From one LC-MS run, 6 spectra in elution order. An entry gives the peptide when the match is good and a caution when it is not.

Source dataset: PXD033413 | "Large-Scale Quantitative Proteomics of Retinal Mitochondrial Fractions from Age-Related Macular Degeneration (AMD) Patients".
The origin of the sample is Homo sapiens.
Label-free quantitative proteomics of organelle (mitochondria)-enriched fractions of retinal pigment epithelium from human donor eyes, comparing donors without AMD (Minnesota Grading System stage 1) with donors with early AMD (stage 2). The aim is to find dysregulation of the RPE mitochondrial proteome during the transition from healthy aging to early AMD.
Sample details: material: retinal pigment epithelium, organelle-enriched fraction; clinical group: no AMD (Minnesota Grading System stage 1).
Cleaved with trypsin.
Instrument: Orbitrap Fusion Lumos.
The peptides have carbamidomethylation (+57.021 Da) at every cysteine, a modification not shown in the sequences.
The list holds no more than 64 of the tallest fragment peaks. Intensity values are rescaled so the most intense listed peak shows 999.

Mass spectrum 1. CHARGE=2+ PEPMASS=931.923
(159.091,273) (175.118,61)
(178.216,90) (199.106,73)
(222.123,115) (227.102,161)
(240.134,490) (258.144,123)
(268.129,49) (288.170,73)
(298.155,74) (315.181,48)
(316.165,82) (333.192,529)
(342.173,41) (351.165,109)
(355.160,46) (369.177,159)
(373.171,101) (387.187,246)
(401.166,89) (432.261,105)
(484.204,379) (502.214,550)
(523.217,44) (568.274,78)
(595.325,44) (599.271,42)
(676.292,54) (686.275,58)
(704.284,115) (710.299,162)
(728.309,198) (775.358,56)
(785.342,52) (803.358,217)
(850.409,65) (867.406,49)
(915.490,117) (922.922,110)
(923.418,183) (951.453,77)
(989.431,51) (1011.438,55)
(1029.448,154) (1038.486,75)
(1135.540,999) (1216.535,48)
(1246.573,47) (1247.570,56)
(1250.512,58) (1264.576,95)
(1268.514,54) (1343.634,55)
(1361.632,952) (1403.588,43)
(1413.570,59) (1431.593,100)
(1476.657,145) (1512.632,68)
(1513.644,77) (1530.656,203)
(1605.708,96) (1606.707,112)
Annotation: y2 = 333.192, y3 = 432.261, y4 = 595.325, y7 = 850.409, y8 = 951.453, y9 = 1038.486, y10 = 1135.540, y10^2 = 568.274, y11 = 1264.576, y12 = 1361.632, y13 = 1476.657, y14 = 1605.708, y14^2 = 803.358, y15^2 = 867.406, b2 = 258.144, b3 = 387.187, b4 = 502.214, b5 = 599.271, b6 = 728.309, b12 = 1268.514, b13 = 1431.593, b14 = 1530.656, y2-H2O = 315.181, y2-NH3 = 316.165, y11-H2O = 1246.573, y11-NH3 = 1247.570, y12-H2O = 1343.634, b2-H2O = 240.134, b3-H2O = 369.177, b4-H2O = 484.204, b6-H2O = 710.299, b12-H2O = 1250.512, b13-H2O = 1413.570, b14-H2O = 1512.632, b14-NH3 = 1513.644, a13 = 1403.588, p-H2O^2 = 922.922, p-NH3^2 = 923.418, int. PE-CO = 199.106, int. PE = 227.102, int. KED-H2O = 355.160, int. KED = 373.171, Imm-W = 159.091, y14+i = 1606.707
Likeliest peptide: EKEDPEPSTD[-18.0106]GTYVWK
Confidence: weak
Competing matches: EKEDPEPSTDGT[-18.0106]YVWK, very weak
These differ only in where the modification sits.

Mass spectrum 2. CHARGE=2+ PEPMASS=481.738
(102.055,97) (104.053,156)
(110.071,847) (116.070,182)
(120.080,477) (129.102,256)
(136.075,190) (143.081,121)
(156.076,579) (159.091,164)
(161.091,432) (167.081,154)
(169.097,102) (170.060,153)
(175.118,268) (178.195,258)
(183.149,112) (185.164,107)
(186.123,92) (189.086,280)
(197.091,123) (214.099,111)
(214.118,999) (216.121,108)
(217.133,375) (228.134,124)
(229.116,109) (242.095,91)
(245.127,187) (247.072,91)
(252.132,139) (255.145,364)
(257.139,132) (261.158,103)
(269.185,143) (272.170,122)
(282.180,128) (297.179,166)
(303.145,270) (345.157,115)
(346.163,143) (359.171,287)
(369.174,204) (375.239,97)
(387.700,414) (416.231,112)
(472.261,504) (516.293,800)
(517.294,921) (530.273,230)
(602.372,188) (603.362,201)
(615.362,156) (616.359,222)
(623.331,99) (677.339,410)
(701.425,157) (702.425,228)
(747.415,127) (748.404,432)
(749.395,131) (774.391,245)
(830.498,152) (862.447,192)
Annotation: y1 = 156.076, y2 = 303.145, y3 = 416.231, y4 = 530.273, y5 = 677.339, y6 = 774.391, y6^2 = 387.700, b2 = 189.086, a2 = 161.091, int. PFN = 359.171, Imm-H = 110.071, Imm-F = 120.080
Likeliest peptide: TSPFNLFH
Confidence: very strong
PTMs: none

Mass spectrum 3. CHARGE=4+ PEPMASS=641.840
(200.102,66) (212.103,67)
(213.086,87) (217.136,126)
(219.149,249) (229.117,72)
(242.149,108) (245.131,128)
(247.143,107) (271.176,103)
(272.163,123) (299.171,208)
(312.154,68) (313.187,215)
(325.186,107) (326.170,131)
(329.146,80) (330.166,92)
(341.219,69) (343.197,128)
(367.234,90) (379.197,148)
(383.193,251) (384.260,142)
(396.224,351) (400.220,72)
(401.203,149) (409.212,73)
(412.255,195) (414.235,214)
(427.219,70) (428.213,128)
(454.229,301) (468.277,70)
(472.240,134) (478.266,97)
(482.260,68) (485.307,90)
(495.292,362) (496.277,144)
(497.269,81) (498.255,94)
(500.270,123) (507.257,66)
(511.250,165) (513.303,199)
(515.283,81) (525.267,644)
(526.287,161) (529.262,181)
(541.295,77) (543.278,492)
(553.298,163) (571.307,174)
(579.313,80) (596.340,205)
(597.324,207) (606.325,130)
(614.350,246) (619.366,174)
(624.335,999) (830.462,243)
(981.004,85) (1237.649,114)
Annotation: y5 = 619.366, y7 = 830.462, y8^2 = 497.269, y10 = 1237.649, y17^2 = 981.004, b2 = 247.143, a2 = 219.149
Likeliest peptide: FVMLLPSSTHTIPFYPNPLHPR
Confidence: moderate

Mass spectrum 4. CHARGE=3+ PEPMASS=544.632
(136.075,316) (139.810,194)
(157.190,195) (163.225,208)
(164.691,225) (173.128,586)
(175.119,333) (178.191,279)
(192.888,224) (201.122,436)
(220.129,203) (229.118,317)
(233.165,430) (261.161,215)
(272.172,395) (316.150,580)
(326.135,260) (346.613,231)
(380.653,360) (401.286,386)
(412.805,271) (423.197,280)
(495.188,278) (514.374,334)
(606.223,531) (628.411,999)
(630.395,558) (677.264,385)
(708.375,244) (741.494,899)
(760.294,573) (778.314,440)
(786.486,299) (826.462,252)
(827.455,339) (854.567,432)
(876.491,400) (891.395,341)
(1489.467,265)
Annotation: y1 = 175.119, y3 = 401.286, y4 = 514.374, y5 = 628.411, y6 = 741.494, y7 = 854.567, b6 = 606.223, b7 = 677.264, b8 = 778.314, b9 = 891.395, b8-H2O = 760.294, b8-H2O^2 = 380.653
Likeliest peptide: HD[-18.0106]ADGQATLLNLLLR
Confidence: weak
Competing matches: HDAD[-18.0106]GQATLLNLLLR, weak
These differ only in where the modification sits.

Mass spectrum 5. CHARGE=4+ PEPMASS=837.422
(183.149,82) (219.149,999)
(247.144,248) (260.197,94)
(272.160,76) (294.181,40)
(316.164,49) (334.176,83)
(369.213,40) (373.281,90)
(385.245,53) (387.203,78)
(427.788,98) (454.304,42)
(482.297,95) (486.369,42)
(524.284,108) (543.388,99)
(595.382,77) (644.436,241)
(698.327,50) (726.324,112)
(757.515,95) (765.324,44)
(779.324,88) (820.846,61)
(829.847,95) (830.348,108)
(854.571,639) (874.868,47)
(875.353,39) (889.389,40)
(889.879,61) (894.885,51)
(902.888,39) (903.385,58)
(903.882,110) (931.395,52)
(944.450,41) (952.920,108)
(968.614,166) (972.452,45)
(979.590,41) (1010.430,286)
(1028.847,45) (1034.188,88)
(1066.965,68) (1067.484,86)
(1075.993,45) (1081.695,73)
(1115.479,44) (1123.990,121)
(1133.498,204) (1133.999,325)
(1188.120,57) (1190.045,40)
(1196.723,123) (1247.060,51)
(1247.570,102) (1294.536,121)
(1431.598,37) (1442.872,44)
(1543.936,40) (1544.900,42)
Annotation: y2 = 260.197, y3 = 373.281, y4 = 486.369, y5 = 543.388, y6 = 644.436, y7 = 757.515, y8 = 854.571, y8^2 = 427.788, y9 = 968.614, y10 = 1081.695, y11 = 1196.723, y13 = 1442.872, y21^2 = 1188.120, y28^3 = 1034.188, b2 = 247.144, b3 = 334.176, b9 = 972.452, b17^2 = 952.920, b19^2 = 1075.993, b20^2 = 1133.498, b21^2 = 1190.045, b22^2 = 1247.060, b3-H2O = 316.164, b4-H2O = 387.203, b19-H2O^2 = 1066.965, b19-NH3^2 = 1067.484, a2 = 219.149, int. SAI = 272.160, int. PLTG = 369.213, int. LTGI = 385.245, int. PLTGI = 482.297, int. PLTGII = 595.382, b20^2+i = 1133.999, b22^2+i = 1247.570
Likeliest peptide: FVSAIEGMHPNQED[-18.0106]HETFVDINPLTGIILK
Confidence: weak
Competing matches: FVSAIEGMHPNQEDHET[-18.0106]FVDINPLTGIILK, very weak; FVSAIEGMHPNQE[-18.0106]DHETFVDINPLTGIILK, very weak; FVSAIEGMHPNQEDHE[-18.0106]TFVDINPLTGIILK, very weak
These differ only in where the modification sits.

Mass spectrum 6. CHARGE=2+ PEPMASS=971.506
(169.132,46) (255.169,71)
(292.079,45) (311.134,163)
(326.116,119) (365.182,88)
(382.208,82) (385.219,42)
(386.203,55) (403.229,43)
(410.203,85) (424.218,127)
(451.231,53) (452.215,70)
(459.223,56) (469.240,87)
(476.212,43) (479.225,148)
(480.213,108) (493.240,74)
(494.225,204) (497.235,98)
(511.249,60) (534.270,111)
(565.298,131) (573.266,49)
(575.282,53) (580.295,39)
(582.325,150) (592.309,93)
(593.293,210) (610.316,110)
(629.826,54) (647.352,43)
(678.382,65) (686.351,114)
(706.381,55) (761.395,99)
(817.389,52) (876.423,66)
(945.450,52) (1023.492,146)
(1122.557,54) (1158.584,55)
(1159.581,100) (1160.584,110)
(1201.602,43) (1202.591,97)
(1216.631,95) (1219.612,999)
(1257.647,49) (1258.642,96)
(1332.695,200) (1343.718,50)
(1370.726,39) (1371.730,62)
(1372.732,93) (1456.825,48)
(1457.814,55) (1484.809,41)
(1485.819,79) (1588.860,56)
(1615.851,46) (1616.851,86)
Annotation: y3 = 403.229, y4 = 534.270, y5 = 647.352, y6 = 761.395, y7 = 876.423, y8 = 1023.492, y9 = 1122.557, y10 = 1219.612, y11 = 1332.695, b5 = 511.249, b6 = 610.316, y3-H2O = 385.219, y3-NH3 = 386.203, y10-H2O = 1201.602, y10-NH3 = 1202.591, b5-H2O = 493.240, b5-NH3 = 494.225, b6-H2O = 592.309, b6-NH3 = 593.293, b7-NH3 = 706.381, a6 = 582.325, int. VN[-17.0265]N = 311.134, int. VN[-17.0265]NV = 410.203, int. N[-17.0265]NVL = 424.218, int. PVFD = 459.223, int. VFDN = 476.212, int. PVFDN = 573.266, int. PVFDNL = 686.351
Likeliest peptide: ISVN[-17.0265]NVLPVFDNLMQQK
Confidence: very weak
Competing matches: ISVNN[-17.0265]VLPVFDNLMQQK, very weak
These differ only in where the modification sits.